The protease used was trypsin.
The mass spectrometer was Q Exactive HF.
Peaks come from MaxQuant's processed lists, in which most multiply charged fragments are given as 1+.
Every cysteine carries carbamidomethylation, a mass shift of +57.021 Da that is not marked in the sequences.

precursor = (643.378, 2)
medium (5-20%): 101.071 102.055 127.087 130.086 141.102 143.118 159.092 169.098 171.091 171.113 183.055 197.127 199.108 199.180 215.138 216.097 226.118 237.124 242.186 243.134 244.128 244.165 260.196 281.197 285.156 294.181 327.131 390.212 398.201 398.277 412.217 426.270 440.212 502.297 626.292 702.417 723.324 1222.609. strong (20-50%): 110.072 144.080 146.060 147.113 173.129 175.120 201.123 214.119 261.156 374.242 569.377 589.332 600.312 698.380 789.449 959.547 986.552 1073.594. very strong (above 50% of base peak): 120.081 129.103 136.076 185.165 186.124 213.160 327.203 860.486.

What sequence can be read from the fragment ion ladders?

The 2+ precursor ion, m/z 643.378, has neutral mass 1284.741 Da.

y ladder (C-terminus first), start = water + proton (19.018):
y1 147.113: +128.095 = K
y2 261.156: +114.043 = N
y3 374.242: +113.086 = L/I
y(n) 502.297: +128.055 = a gap consistent with Q, or A + G
y(n) 589.332: +87.035 = S
y(n) 702.417: +113.085 = L/I
y(n) 789.449: +87.032 = S
y(n) 860.486: +71.037 = A
y(n) 959.547: +99.061 = V
y(n) 1073.594: +114.047 = N
Whole peptide (MH+) minus the last y ion: 212.15 = a gap consistent with L/I + V

The b series goes from the N-terminus, and its starting value is a proton (1.007):
b2 213.160: +212.153 = a gap consistent with L/I + V
b3 327.203: +114.043 = N
b4 426.270: +99.067 = V

Together the steps give [gap 212.153]NVASLS[gap 128.055]LNK, with each open stretch written as its mass. L = Leu or Ile.

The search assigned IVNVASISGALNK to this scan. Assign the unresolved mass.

212.153: IV, 212.152 by calculation
128.055: GA, 128.059 by calculation
Calculated mass 1284.740 Da; observed 1284.741 Da.

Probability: 0.99
What each peak is:
  129.103 y1-H2O
  130.086 y1-NH3
  147.113 y1
  185.165 a2
  213.160 b2
  216.097 int(SGA)
  244.128 y2-NH3
  261.156 y2
  285.156 int(NVA)
  327.203 b3
  374.242 y3
  398.277 a4
  426.270 b4
  502.297 y5
  589.332 y6
  702.417 y7
  789.449 y8
  860.486 y9
  959.547 y10
  1073.594 y11